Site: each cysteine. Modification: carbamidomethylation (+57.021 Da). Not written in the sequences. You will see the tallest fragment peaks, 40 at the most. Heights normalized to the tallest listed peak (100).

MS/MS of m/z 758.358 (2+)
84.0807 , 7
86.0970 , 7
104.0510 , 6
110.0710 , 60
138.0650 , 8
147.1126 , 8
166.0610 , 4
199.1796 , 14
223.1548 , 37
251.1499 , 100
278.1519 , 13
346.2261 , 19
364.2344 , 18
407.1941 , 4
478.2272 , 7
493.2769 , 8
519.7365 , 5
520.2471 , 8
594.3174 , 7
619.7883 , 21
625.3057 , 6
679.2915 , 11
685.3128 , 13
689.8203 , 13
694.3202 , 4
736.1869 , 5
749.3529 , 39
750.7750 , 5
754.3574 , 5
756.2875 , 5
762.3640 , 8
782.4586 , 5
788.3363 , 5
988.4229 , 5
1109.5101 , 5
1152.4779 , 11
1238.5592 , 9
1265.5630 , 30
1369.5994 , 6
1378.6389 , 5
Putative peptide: QSLEFSAM(ox)KAEMK, 30% / other, 70%
Neutral mass: 1514.701 Da
Peaks accounted for: y1 at 147.1126, y2 at 278.1519, y3 at 407.1941, y4 at 478.2272, y12++ at 694.3202, b9++ at 519.7365, b10 at 1109.5101, b11 at 1238.5592, b11++ at 619.7883, b12 at 1369.5994, b12++ at 685.3128, prec-H2O++ at 749.3529, imm(K-NH3) at 84.0807, imm(L/I) at 86.0970, imm(M) at 104.0510

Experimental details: The proteins had been digested by trypsin. Peptide fragmentation: CID.